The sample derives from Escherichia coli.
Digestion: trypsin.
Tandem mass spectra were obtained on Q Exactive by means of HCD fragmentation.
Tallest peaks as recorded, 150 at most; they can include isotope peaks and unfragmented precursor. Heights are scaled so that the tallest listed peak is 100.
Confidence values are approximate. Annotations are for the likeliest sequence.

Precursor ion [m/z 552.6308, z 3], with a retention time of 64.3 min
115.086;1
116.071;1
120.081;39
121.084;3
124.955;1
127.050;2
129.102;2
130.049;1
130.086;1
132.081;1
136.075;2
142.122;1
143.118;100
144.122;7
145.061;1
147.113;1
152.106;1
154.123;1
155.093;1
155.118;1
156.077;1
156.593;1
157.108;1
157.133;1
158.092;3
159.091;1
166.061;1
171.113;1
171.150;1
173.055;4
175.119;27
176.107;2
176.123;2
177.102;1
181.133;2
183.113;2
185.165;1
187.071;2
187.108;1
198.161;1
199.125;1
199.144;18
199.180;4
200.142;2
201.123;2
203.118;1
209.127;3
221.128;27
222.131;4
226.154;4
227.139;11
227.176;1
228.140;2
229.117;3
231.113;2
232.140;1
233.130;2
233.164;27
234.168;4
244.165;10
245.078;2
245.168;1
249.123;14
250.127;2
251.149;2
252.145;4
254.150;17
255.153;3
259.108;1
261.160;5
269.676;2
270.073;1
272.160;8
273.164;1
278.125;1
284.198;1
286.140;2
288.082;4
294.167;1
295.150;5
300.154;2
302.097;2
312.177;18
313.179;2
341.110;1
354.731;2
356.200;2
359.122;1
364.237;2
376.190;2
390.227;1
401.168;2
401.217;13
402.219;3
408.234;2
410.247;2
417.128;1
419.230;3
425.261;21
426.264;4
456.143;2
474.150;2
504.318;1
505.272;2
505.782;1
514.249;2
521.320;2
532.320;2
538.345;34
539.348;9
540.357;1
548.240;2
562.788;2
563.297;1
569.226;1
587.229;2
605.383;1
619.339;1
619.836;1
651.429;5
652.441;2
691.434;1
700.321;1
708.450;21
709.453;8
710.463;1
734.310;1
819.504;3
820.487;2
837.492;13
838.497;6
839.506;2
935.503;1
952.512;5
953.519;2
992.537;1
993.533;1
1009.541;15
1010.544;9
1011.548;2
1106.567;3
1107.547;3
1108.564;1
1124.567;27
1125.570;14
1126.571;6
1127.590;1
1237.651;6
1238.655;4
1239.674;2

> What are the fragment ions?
{"175.119": "y1", "312.177": "y2", "156.593": "y2++", "425.261": "y3", "538.345": "y4", "269.676": "y4++", "651.429": "y5", "708.450": "y6", "354.731": "y6++", "837.492": "y7", "952.512": "y8", "1009.541": "y9", "505.272": "y9++", "1124.567": "y10", "562.788": "y10++", "1237.651": "y11", "171.113": "b1", "272.160": "b2", "419.230": "b3", "157.108": "y1-H2O", "158.092": "y1-NH3", "294.167": "y2-H2O", "295.150": "y2-NH3", "408.234": "y3-NH3", "521.320": "y4-NH3", "261.160": "y4-NH3++", "410.247": "y7-H2O++", "1106.567": "y10-H2O", "1107.547": "y10-NH3", "254.150": "b2-H2O", "401.217": "b3-H2O", "143.118": "a1", "244.165": "a2", "145.061": "int(DG-CO)", "173.055": "int(DG)", "187.071": "int(EG)", "199.180": "int(IL-CO)", "201.123": "int(ID-CO)", "221.128": "int(TF-CO)", "227.176": "int(IL)", "229.117": "int(ID)", "231.113": "int(TF-H2O)", "245.078": "int(DE)", "249.123": "int(TF)", "251.149": "int(LH)", "284.198": "int(GIL)", "286.140": "int(IDG)", "288.082": "int(DGD)", "300.154": "int(EGI)", "302.097": "int(GDE)", "359.122": "int(GDEG)", "364.237": "int(LLH)", "401.168": "int(IDGD)", "120.081": "immonium F", "121.084": "immonium F 13C", "144.122": "a1 13C", "176.123": "y1 13C", "222.131": "int(TF-CO) 13C", "245.168": "a2 13C", "250.127": "int(TF) 13C", "255.153": "b2-H2O 13C", "273.164": "b2 13C", "313.179": "y2 13C", "402.219": "b3-H2O 13C", "426.264": "y3 13C", "539.348": "y4 13C", "709.453": "y6 13C", "838.497": "y7 13C", "839.506": "y7 13C2", "953.519": "y8 13C", "1010.544": "y9 13C", "1011.548": "y9 13C2", "1125.570": "y10 13C", "1126.571": "y10 13C2", "1238.655": "y11 13C"}

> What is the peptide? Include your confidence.
[Carbamidomethyl]-ITFIDGDEGILLHR (85%); or none of these (15%)

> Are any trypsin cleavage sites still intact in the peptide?
No.

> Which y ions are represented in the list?
y1, y2, y3, y4, y5, y6, y7, y8, y9, y10 and y11.

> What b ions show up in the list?
b1, b2 and b3.

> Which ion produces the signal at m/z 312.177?
The signal at m/z 312.177 is annotated y2: the last 2 residues (HR), charge 1+.